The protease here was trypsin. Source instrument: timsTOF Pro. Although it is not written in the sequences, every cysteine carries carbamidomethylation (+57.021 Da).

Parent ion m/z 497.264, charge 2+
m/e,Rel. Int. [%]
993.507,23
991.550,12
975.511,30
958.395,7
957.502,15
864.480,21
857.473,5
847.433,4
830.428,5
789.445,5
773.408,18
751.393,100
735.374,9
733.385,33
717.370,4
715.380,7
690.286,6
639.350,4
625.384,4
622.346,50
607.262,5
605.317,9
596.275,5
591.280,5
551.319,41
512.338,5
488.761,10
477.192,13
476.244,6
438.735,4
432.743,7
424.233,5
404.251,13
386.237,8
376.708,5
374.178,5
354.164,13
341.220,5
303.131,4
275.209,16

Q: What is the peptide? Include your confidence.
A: EIEAFEKK
Match confidence: 0.99

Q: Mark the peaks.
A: y6 = 751.393; y5 = 622.346; y4 = 551.319; y6-H2O = 733.385; y7 = 864.480; y2 = 275.209; y3 = 404.251; b3-H2O = 354.164; p-NH3++ = 488.761; y3-H2O = 386.237; y7++ = 432.743; y7-NH3++ = 424.233; b7 = 847.433

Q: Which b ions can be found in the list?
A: b7.

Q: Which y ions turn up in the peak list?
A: y2, y3, y4, y5, y6 and y7.

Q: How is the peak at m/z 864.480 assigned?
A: m/z: 864.480 | Ion: y7 | Description: the last 7 residues (IEAFEKK), charge 1+

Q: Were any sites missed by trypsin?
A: 1, C-terminal to K7.